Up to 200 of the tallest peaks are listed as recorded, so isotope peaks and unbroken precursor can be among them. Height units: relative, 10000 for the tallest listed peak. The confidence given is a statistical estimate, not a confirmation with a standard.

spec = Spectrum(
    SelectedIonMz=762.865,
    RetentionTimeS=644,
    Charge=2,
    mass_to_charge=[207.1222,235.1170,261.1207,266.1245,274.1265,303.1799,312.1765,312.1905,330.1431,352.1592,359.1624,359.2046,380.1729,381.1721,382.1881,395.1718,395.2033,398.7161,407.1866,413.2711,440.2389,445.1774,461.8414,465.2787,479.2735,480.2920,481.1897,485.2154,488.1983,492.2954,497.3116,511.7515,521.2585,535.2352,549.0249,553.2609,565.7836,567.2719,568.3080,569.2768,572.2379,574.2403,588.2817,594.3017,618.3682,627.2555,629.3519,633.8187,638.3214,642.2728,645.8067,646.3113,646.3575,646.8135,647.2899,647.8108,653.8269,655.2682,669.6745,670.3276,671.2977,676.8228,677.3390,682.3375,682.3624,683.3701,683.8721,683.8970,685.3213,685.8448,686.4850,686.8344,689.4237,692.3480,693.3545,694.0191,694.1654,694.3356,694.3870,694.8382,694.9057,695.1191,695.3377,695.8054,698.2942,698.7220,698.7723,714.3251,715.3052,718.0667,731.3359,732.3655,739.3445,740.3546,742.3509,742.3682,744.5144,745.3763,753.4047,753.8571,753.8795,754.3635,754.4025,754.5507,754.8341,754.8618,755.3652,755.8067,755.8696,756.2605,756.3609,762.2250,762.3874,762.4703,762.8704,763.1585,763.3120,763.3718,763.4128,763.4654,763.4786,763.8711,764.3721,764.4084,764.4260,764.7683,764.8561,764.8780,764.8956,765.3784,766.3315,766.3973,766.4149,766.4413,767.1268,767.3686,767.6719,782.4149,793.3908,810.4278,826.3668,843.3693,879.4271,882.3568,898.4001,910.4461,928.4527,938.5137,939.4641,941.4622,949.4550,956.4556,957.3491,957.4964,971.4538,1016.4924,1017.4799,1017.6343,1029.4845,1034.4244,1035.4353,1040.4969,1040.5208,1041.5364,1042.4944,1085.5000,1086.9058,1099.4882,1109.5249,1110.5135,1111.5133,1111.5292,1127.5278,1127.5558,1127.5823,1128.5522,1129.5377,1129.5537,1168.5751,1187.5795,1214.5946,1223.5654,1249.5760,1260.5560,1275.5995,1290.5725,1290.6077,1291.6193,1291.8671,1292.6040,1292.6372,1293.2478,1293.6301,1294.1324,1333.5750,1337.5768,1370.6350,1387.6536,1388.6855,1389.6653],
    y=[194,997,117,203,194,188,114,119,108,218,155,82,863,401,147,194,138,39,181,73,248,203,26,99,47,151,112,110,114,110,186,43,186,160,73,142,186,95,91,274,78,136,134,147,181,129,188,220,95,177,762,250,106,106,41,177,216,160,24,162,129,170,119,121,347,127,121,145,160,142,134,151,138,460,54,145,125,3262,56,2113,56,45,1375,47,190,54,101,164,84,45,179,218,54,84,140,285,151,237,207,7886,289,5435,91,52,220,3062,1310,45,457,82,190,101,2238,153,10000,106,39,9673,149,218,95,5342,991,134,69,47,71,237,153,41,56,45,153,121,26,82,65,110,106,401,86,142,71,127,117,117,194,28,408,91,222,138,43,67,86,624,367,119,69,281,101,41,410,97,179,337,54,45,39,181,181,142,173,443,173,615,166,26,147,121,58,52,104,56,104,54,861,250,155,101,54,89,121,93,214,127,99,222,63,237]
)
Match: HPYSTEQLEHQR
Probability correct: 99%
Mods: none; Theoretical neutral mass: 1523.7117 Da; Matched intensity: 60%; Backbone bonds with an ion: 10 of 11; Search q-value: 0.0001; Order not shown by the fragments: Q11-R12
Marked peaks:
762.8704  prec++
763.3718  prec++ 13C
753.8571  prec-H2O++
754.3635  prec-H2O++ 13C
694.3356  y11++
694.8382  y11++ 13C
695.3377  y11++ 13C2
235.1170  b2+
380.1729  b3-H2O+
1290.6077  y10+
645.8067  y10++
1128.5522  y9+ 13C
1127.5558  y9+
1040.5208  y8+
939.4641  y7+
810.4278  y6+
682.3624  y5+
1085.5000  b9+
569.2768  y4+
646.3113  y10++ 13C
1291.6193  y10+ 13C
440.2389  y3+
1387.6536  y11+
1333.5750  b11-NH3+
266.1245  int HQ
207.1222  a2+
395.1718  int EHQ
928.4527  a8+
303.1799  y2+
1110.5135  y9-NH3+
1111.5133  y9-NH3+ 13C
685.3213  y11-H2O++
843.3693  b7+
956.4556  b8+
683.3701  y5+ 13C
485.2154  b4+
646.8135  y10++ 13C2
793.3908  y6-NH3+
1370.6350  y11-NH3+
715.3052  b6+
511.7515  y8-H2O++
1109.5249  y9-H2O+
1129.5537  y9+ 13C2

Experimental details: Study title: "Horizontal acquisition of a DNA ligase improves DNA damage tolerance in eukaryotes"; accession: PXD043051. Taxonomy: Adineta vaga. Sample conditions: material: whole animal soluble protein extract. The protease used was trypsin. Spectra were acquired on timsTOF Pro.